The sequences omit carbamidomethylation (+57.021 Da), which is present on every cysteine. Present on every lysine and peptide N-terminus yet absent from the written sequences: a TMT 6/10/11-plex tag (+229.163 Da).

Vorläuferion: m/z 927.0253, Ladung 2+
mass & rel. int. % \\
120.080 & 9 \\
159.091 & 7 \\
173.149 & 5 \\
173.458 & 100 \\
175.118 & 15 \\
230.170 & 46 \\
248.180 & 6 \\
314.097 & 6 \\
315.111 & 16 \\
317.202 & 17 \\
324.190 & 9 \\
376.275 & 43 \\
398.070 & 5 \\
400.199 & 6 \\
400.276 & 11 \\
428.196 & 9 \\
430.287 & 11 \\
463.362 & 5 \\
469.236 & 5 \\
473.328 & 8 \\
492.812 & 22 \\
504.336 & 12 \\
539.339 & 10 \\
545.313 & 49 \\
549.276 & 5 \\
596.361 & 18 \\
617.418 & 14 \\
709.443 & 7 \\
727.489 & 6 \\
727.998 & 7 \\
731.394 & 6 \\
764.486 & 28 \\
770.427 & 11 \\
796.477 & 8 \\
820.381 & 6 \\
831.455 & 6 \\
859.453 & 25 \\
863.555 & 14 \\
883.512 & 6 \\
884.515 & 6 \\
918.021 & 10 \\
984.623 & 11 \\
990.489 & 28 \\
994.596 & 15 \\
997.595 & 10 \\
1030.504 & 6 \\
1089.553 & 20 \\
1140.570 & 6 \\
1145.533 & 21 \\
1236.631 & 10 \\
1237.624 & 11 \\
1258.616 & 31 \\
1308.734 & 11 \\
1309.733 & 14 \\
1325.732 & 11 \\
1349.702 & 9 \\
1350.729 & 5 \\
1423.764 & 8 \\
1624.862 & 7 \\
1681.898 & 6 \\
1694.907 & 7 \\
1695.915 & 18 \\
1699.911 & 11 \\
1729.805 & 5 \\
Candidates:
#1 SLDWQMVFLQK: 99%
Modifications: only the fixed ones
Elemental formula: C81[13C]8H139N17[15N]2O21S
Theoretical neutral mass: 1852.0323 Da
Precursor mass error: +2.0 ppm
Bonds covered: 10 of 10
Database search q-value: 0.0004
Protein: Beta-adrenergic receptor kinase 1 (GRK2, P25098)
Protein positions: 455-465
Measured neutral mass: 1852.036 Da
Order not fixed by the main ion series: none
Fragment annotation: {"Imm-F": 120.080, "Imm-W": 159.091, "cleaved tag": 230.170, "b1": 317.202, "y1": 376.275, "b2": 430.287, "y2": 504.336, "b3": 545.313, "y3": 617.418, "b4": 731.394, "y4": 764.486, "a5": 831.455, "b5": 859.453, "y5": 863.555, "prec-H2O++": 918.021, "b6": 990.489, "y6": 994.596, "b7": 1089.553, "b8": 1236.631, "b8 isotope": 1237.624, "y8": 1308.734, "y8 isotope": 1309.733, "b9": 1349.702, "y9": 1423.764}
Probable co-eluting peptide: AVPTGDMEDLPCGLVLSSIGYK, charge 3, m/z 927.49; its peaks: b2 400.276, y2 539.339, y3 596.361, y4 709.443, b6 770.427, y5 796.477, y6 883.512, b8 1030.504, b9 1145.533, b10 1258.616

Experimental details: The sample is from Homo sapiens. Conditions of this sample: material: sperm from semen; clinical group: normal. Protease used: trypsin. Fragmentation was carried out by HCD, with Orbitrap Fusion as the instrument.